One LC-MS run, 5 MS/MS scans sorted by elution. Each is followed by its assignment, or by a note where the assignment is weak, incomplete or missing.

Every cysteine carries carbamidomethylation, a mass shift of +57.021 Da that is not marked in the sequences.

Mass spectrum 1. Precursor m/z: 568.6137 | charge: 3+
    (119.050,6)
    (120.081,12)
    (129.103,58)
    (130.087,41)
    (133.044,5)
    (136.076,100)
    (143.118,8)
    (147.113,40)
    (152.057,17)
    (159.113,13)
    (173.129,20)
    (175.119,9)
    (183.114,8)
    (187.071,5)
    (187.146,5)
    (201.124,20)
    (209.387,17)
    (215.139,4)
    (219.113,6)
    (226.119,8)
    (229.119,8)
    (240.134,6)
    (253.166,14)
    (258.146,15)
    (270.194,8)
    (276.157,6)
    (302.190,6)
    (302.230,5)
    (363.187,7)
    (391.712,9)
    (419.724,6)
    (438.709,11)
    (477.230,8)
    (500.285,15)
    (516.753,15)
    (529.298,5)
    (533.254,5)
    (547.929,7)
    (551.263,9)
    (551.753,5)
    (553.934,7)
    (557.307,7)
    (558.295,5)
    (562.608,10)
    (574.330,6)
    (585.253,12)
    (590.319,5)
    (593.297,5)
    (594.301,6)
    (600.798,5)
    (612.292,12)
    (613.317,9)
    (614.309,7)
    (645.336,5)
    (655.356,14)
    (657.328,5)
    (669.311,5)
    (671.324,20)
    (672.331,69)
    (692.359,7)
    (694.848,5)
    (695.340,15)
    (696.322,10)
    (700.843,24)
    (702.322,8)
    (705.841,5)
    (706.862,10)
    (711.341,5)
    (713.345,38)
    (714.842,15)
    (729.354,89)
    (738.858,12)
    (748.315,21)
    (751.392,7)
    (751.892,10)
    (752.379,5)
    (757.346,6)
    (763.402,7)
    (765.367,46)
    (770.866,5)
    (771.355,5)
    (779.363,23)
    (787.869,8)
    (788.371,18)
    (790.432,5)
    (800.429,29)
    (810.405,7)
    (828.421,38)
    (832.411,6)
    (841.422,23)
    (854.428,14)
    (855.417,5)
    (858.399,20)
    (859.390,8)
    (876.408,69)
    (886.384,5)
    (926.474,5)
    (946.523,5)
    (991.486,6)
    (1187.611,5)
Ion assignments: -
Ranking: none found

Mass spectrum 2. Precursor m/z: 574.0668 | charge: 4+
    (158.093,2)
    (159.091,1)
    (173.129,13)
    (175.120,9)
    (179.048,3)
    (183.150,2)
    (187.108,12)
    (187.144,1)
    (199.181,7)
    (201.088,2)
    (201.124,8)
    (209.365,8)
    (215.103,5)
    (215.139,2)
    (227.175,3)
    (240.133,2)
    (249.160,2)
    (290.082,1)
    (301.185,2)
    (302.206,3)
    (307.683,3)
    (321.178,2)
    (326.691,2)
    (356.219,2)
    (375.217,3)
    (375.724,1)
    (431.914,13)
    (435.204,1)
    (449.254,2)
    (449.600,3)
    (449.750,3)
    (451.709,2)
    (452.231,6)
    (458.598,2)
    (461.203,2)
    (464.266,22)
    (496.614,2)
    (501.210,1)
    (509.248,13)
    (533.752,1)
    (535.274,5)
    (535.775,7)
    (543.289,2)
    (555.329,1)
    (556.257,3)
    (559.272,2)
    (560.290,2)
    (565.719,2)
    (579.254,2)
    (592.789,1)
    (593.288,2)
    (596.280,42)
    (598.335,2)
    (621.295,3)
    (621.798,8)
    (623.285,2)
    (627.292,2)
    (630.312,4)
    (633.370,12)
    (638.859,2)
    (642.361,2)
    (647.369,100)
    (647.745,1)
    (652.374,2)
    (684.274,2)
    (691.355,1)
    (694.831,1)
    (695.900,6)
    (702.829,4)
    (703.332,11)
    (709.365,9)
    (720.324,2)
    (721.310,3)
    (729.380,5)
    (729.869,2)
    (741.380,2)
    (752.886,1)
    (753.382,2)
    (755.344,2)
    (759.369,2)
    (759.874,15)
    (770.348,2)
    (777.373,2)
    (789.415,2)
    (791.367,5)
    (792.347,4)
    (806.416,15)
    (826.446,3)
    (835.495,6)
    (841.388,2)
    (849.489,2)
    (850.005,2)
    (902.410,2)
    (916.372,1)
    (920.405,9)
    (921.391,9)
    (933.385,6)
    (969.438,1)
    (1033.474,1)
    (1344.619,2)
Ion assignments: 175.120 y(1) | 452.231 y(4) | 509.248 y(5) | 596.280 y(6) | 709.365 y(7) | 806.416 y(8) | 826.446 y(16)++ | 543.289 b(4) | 642.361 b(5) | 555.329 b(9)++ | 647.369 b(11)++ | 431.914 b(11)+++ | 695.900 b(12)++ | 464.266 b(12)+++ | 496.614 b(13)+++ | 849.489 b(15)++ | 158.093 y(1)-NH3 | 435.204 y(4)-NH3 | 579.254 y(6)-NH3 | 691.355 y(7)-H2O | 638.859 b(11)-NH3++ | 173.129 internal IS-CO | 187.144 internal TL-CO | 201.124 internal IS | 215.139 internal TL
Ranking:
1. KREEVPTLRP(ox)APPPISGGGYR - toss-up, 55%
2. KREEVP(ox)TLRPAPPPISGGGYR - long shot, 15%
3. another sequence or form - long shot, 30%

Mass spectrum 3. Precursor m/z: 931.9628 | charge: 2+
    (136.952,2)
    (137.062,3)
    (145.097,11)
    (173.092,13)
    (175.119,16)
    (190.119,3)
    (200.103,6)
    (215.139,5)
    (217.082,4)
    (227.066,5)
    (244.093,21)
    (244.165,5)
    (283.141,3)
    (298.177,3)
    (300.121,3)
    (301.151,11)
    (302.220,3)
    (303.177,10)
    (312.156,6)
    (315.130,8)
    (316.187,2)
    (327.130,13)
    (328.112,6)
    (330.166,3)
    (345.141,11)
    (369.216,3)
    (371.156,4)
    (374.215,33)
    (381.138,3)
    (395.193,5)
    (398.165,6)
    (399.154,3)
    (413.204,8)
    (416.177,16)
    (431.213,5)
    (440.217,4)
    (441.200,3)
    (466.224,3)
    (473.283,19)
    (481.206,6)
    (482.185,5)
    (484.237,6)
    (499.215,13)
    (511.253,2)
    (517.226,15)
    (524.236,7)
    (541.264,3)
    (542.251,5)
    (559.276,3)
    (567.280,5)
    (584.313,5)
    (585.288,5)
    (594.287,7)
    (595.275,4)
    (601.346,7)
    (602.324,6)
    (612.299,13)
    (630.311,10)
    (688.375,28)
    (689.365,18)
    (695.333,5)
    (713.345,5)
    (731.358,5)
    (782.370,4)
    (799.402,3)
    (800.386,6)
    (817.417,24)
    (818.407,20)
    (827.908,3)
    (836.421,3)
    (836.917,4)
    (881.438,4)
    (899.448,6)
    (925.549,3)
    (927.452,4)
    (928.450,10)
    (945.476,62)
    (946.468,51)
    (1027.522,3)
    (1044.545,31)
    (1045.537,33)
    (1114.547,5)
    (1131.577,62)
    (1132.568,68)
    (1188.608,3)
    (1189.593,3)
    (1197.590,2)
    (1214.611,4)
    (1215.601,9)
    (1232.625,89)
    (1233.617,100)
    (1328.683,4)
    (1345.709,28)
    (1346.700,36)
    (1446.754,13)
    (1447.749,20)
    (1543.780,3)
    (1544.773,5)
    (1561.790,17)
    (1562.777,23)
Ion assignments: 175.119 y(1) | 303.177 y(2) | 374.215 y(3) | 473.283 y(4) | 601.346 y(5) | 688.375 y(6) | 817.417 y(7) | 945.476 y(8) | 1044.545 y(9) | 1131.577 y(10) | 1232.625 y(11) | 1345.709 y(12) | 1446.754 y(13) | 1561.790 y(14) | 173.092 b(2) | 301.151 b(3) | 416.177 b(4) | 517.226 b(5) | 630.311 b(6) | 731.358 b(7) | 584.313 y(5)-NH3 | 799.402 y(7)-H2O | 928.450 y(8)-NH3 | 1114.547 y(10)-NH3 | 1214.611 y(11)-H2O | 1215.601 y(11)-NH3 | 1328.683 y(12)-NH3 | 1543.780 y(14)-H2O | 836.421 y(15)-H2O++ | 836.917 y(15)-NH3++ | 283.141 b(3)-H2O | 398.165 b(4)-H2O | 399.154 b(4)-NH3 | 499.215 b(5)-H2O | 612.299 b(6)-H2O | 713.345 b(7)-H2O | 800.386 b(8)-H2O | 899.448 b(9)-H2O | 145.097 a(2) | 200.103 internal AQ | 215.139 internal TL | 217.082 internal DT | 244.093 internal QD | 298.177 internal TLT-H2O | 312.156 internal DTL-H2O | 315.130 internal AQD | 316.187 internal TLT | 327.130 internal QDT-H2O | 330.166 internal DTL | 345.141 internal QDT | 431.213 internal DTLT | 1346.700 y(12) isotope | 1447.749 y(13) isotope | 1544.773 y(14)-H2O isotope
Ranking:
1. TAQDTLTSVQESQVAQR picked at isotope +1 - very likely, 90%
PTMs: none | Theoretical neutral mass: 1860.9177 Da | Source protein: Apolipoprotein C-III (APOC3, A0A452S109) | Position in protein: 42-58

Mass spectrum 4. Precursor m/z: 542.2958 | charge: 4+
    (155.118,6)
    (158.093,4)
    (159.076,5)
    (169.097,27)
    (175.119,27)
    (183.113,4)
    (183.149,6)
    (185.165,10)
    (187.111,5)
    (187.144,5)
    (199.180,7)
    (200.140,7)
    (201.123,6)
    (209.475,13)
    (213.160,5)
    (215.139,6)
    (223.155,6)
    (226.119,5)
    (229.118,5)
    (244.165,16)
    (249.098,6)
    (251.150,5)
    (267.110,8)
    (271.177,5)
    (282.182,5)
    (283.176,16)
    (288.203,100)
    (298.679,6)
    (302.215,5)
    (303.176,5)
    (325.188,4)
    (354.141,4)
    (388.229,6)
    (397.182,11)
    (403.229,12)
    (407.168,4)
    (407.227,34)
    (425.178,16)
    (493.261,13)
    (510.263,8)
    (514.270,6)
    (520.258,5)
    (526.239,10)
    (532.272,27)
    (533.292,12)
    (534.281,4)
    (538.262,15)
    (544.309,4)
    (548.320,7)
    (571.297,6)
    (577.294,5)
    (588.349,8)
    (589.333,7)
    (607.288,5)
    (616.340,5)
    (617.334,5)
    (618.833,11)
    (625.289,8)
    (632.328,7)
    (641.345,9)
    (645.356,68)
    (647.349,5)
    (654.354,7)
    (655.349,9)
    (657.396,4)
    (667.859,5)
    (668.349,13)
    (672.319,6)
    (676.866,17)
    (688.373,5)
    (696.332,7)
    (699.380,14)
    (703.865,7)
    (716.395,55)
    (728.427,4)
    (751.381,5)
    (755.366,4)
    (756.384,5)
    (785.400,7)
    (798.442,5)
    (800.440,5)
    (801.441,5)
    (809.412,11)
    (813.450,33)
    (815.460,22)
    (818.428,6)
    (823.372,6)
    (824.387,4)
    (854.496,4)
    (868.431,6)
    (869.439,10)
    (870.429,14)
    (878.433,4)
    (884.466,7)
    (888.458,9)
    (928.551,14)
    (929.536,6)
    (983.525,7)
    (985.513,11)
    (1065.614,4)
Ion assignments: 175.119 y(1) | 288.203 y(2) | 403.229 y(3) | 532.272 y(4) | 645.356 y(5) | 716.395 y(6) | 813.450 y(7) | 407.227 y(7)++ | 159.076 b(2) | 425.178 b(4) | 538.262 b(5) | 625.289 b(6) | 696.332 b(7) | 809.412 b(8) | 577.294 b(11)++ | 676.866 b(13)++ | 158.093 y(1)-NH3 | 271.177 y(2)-NH3 | 407.168 b(4)-H2O | 607.288 b(6)-H2O | 878.433 b(9)-H2O | 667.859 b(13)-H2O++ | 668.349 b(13)-NH3++ | 397.182 a(4) | 169.097 internal PA | 183.113 internal LS-H2O | 200.140 internal KA | 201.123 internal LS | 223.155 internal HL-CO | 229.118 internal DL | 249.098 internal EH-H2O | 251.150 internal HL | 267.110 internal EH | 282.182 internal PAL | 354.141 internal SEH
Ranking:
1. ASEHLSALSEKAKPALEDLR picked at isotope +1 - near certain, 99%
PTMs: none | Theoretical neutral mass: 2164.1488 Da | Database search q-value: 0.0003 | Source protein: Apolipoprotein A-I (APOA1, A0A452S0P0) | Position in protein: 219-238

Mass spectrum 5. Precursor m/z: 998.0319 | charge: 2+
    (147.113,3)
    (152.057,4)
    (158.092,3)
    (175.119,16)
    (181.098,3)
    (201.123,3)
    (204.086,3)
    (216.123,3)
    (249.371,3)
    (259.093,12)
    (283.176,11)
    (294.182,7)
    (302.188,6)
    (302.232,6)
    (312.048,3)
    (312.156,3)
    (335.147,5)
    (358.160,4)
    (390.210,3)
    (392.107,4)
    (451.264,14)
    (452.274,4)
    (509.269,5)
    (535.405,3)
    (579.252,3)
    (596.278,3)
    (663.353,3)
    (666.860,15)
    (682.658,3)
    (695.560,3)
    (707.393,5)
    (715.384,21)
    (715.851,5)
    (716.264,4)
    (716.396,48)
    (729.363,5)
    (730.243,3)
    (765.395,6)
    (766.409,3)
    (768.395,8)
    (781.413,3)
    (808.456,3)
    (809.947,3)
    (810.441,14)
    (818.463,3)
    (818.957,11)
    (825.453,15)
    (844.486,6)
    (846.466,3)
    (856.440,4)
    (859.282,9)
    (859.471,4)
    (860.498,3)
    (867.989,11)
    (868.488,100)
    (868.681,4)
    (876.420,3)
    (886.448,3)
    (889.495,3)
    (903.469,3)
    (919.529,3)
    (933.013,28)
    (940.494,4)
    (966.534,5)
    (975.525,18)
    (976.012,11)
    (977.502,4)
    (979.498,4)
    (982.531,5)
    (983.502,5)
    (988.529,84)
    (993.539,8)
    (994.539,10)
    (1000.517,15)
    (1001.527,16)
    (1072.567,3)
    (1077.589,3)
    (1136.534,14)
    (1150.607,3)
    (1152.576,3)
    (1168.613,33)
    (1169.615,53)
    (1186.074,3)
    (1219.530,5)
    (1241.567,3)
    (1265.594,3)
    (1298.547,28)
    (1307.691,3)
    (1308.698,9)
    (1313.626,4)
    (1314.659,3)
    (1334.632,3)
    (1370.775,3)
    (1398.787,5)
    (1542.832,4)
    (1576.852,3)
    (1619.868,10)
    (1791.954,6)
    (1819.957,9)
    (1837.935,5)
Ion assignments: 175.119 y(1) | 596.278 y(6) | 903.469 y(9) | 1000.517 y(10) | 1168.613 y(12) | 867.989 y(17)++ | 259.093 b(2) | 358.160 b(3) | 825.453 b(7) | 993.539 b(9) | 158.092 y(1)-NH3 | 579.252 y(6)-NH3 | 886.448 y(9)-NH3 | 983.502 y(10)-NH3 | 1150.607 y(12)-H2O | 1307.691 y(13)-NH3 | 809.947 y(16)-NH3++ | 859.471 y(17)-NH3++ | 975.525 b(9)-H2O | 509.269 internal PPISGG | 810.441 y(16)-NH3++ isotope | 868.488 y(17)++ isotope | 994.539 b(9) isotope | 1001.527 y(10) isotope | 1169.615 y(12) isotope | 1308.698 y(13)-NH3 isotope
Ranking:
1. EEVPTLRPAPPPISGGGYR picked at isotope +2 - very likely, 90%
PTMs: none | Theoretical neutral mass: 1992.0429 Da | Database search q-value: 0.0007 | Source protein: Fibrinogen beta chain (FGB, A0A8M1FDK5) | Position in protein: 135-153

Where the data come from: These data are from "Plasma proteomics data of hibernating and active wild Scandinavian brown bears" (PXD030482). Sample origin: Ursus arctos arctos. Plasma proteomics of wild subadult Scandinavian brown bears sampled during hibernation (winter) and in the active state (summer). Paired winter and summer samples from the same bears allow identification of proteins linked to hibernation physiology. Sample details: material: blood plasma (EDTA); extract: 50K MWCO filter permeate. The protein sample was treated with trypsin for digestion. Acquisition details: instrument Q Exactive HF, fragmentation HCD.